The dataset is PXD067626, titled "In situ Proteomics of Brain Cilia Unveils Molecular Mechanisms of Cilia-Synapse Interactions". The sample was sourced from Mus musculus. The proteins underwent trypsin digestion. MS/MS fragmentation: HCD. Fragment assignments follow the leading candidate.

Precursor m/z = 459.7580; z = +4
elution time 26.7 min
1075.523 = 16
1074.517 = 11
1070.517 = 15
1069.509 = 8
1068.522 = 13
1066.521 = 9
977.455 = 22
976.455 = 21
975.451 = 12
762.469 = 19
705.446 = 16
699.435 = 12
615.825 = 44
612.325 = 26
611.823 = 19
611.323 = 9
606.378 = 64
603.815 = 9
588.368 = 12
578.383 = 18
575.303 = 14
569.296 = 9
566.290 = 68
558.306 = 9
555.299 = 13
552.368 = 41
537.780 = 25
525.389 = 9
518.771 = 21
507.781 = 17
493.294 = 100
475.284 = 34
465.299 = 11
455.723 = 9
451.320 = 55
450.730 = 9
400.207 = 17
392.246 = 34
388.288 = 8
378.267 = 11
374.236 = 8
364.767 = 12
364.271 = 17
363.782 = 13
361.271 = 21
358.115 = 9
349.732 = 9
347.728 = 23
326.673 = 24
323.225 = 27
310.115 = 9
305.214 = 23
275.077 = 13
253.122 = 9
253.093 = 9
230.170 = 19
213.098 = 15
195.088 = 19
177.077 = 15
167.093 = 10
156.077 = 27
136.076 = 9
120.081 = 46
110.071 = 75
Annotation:
mz,ion
451.320,y1
552.368,y2
699.435,y3
537.780,y6^2+
566.290,y7^2+
615.825,y8^2+
392.246,b1
493.294,b2
606.378,b3
705.446,b4
762.469,b5
518.771,b7^2+
569.296,b8^2+
475.284,b2-H2O
588.368,b3-H2O
465.299,a2
578.383,a3
167.093,internal GH-CO
195.088,internal GH
275.077,internal HD[Cation:Na]
110.071,H immonium
120.081,F immonium
305.214,cleaved tag
Possible peptides:
1. [TMTpro]-STLVGHDTFTK[TMTpro] with a sodium ion in place of a proton (+21.982 Da) (unlocalised): probable
Protein: Streptavidin (P22629)